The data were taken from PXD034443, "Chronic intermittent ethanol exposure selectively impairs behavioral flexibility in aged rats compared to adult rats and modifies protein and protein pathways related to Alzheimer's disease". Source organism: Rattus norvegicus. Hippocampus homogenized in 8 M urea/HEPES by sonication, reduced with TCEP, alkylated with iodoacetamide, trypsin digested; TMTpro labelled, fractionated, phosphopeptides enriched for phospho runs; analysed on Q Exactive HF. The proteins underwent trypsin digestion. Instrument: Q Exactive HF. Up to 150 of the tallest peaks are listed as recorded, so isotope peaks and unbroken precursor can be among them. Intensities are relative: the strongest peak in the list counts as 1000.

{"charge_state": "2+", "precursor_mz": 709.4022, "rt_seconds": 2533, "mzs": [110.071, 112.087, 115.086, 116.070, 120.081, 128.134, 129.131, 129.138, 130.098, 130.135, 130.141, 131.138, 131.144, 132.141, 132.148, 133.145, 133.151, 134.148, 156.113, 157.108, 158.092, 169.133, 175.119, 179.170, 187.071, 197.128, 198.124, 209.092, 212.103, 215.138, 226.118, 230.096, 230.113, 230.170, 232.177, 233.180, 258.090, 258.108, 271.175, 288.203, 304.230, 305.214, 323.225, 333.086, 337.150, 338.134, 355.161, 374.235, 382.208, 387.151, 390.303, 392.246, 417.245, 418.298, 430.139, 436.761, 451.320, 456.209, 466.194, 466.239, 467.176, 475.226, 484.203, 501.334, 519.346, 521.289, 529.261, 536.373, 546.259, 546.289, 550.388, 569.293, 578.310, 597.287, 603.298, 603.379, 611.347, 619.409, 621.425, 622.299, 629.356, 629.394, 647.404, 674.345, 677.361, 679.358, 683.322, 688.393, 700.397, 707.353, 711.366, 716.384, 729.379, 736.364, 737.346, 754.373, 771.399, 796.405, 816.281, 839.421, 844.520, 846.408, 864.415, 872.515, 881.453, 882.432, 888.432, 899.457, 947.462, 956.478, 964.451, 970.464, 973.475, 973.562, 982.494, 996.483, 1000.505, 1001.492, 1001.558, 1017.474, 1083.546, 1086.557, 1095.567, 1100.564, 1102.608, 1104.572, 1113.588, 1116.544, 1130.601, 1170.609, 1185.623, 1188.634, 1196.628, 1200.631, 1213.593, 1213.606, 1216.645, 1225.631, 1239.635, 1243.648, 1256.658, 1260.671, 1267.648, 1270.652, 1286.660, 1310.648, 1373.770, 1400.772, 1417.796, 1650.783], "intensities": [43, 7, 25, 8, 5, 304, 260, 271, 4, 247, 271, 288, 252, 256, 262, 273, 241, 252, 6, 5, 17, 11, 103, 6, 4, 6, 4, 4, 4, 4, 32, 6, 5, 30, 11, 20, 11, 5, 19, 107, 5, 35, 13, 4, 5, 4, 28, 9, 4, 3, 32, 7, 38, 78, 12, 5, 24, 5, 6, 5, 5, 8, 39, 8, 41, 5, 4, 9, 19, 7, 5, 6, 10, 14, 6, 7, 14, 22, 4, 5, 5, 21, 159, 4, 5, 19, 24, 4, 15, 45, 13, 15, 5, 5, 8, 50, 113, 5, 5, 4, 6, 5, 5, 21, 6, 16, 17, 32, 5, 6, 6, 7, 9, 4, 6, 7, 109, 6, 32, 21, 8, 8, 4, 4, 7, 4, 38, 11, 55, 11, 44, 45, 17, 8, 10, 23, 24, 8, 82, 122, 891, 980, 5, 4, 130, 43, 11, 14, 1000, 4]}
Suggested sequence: (+304.21)-LTQPQEEIR
Estimated confidence: 99%
Lower-ranked matches: none close
Molecular formula: C55[13C]7H105N15[15N]2O20; Calculated monoisotopic mass: 1416.7897 Da; Precursor mass error: +0.1 ppm; Bonds covered: 8 of 8; Protein's organism: Rattus norvegicus; Observed mass: 1416.790 Da
Peak labels: imm R-NH3 (112.087), reporter (128.134), reporter (129.131), reporter (129.138), reporter (130.135), reporter (130.141), reporter (131.138), reporter (131.144), reporter (132.141), reporter (132.148), reporter (133.145), reporter (133.151), reporter (134.148), y(1)-H2O (157.108), y(1)-NH3 (158.092), y(1) (175.119), y(2)-NH3 (271.175), y(2) (288.203), cleaved tag (305.214), PQE-H2O internal (337.150), PQE internal (355.161), QEE internal (387.151), a(1) (390.303), y(3) (417.245), b(1) (418.298), PQEE internal (484.203), b(2)-H2O (501.334), b(2) (519.346), y(4)-NH3 (529.261), y(4) (546.289), PQEEI internal (597.287), a(3) (619.409), b(3)-H2O (629.394), b(3) (647.404), y(5) (674.345), prec-H2O 2+ (700.397), y(6)-NH3 (754.373), y(6) (771.399), a(5) (844.520), b(5) (872.515), y(7)-H2O (881.453), y(7)-NH3 (882.432), y(7) (899.457), a(6) (973.562), y(8)-H2O (982.494), y(8) (1000.505), b(6) (1001.558), a(7) (1102.608), b(7) (1130.601), prec (1417.796)
Looks chimeric with: (+304.21)-SEGEPC(+57.02)GDEGAEPPVEGDIHYQR [z=4] - y(3) (466.239), b(2) (521.289), b(3) (578.310), y(4) (603.298), b(4) (707.353), y(5) (716.384), y(7) (888.432), y(8) (1017.474), y(9) (1116.544), y(10) (1213.593), y(11) (1310.648)